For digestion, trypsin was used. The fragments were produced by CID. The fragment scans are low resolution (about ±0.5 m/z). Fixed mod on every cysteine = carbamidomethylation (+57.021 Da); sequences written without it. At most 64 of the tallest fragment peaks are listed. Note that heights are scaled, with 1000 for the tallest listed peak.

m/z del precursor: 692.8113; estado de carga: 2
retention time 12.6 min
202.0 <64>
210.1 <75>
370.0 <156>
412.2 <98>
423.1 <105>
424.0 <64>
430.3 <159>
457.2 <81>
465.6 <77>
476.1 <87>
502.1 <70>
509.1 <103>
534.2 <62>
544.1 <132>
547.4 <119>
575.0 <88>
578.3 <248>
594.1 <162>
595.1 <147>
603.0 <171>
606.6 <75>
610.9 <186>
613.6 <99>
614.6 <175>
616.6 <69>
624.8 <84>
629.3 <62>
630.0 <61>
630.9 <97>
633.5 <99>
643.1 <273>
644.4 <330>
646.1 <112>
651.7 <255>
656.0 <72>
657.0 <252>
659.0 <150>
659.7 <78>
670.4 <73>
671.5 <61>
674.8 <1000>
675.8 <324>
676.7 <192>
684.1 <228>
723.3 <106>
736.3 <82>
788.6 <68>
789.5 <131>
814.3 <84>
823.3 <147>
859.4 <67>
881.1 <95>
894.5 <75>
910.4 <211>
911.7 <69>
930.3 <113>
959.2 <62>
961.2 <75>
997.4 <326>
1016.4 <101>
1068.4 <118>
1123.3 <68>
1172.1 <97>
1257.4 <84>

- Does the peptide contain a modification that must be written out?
  Negative.

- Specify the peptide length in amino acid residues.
  The peptide has 16 residues.

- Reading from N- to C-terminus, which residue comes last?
  That is lysine (K).

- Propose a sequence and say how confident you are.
  SSAAASSSSASSAADK - 0.99

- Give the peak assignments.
  y9^2+ (412.2) | b6-H2O (457.2) | a7 (534.2) | y6 (578.3) | y8 or b9 (736.3) | y9 (823.3) | b11 (894.5) | y10 (910.4) | y11 (997.4) | y12 (1068.4)